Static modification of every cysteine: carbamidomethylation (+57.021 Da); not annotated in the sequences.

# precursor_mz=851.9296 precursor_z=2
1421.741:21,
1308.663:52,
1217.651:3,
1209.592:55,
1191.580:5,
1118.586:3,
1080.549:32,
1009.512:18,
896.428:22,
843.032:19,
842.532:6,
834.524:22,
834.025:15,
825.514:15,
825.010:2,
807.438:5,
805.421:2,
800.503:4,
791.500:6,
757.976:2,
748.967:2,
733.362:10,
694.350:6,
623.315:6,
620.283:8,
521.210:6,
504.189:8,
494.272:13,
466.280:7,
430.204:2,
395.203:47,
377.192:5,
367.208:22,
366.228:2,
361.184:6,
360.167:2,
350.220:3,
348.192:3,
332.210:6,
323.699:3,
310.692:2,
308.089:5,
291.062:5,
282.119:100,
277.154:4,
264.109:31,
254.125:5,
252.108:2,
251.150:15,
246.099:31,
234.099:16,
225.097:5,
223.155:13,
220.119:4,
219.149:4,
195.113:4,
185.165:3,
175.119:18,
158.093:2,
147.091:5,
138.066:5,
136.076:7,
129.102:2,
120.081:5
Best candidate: GSHLVEALYLVCGER [99%]
Calculated mass: 1701.8508 Da
Precursor error: -3.6 ppm
Neutral mass: 1701.845 Da
Stretches of unproven order: G1-H3, G13-E14
Annotated peaks: 136.08 imm(Y); 158.09 y1-17; 175.12 y1; 223.16 int(HL-28); 225.10 int(SH); 251.15 int(HL); 254.13 a3; 264.11 b3-18; 277.15 int(LY); 282.12 b3; 348.19 int(ALY); 350.22 int(HLV); 361.18 y3; 367.21 a4; 377.19 b4-18; 395.20 b4; 466.28 a5; 494.27 b5; 504.19 y4-17; 521.21 y4; 620.28 y5; 623.32 b6; 694.35 b7; 733.36 y6; 807.44 b8; 896.43 y7; 1009.51 y8; 1080.55 y9; 1191.58 y10-18; 1209.59 y10; 1308.66 y11; 1421.74 y12

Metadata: Source organism: Homo sapiens. Conditions of this sample: strain: primary adipose-derived stem cells; medium: StemPro E8 serum- and albumin-free medium; time: 24 h preconditioning; method: nanoUPLC C18 reversed phase, Q Exactive Plus, positive mode, label-free. Fragmentation was carried out by HCD.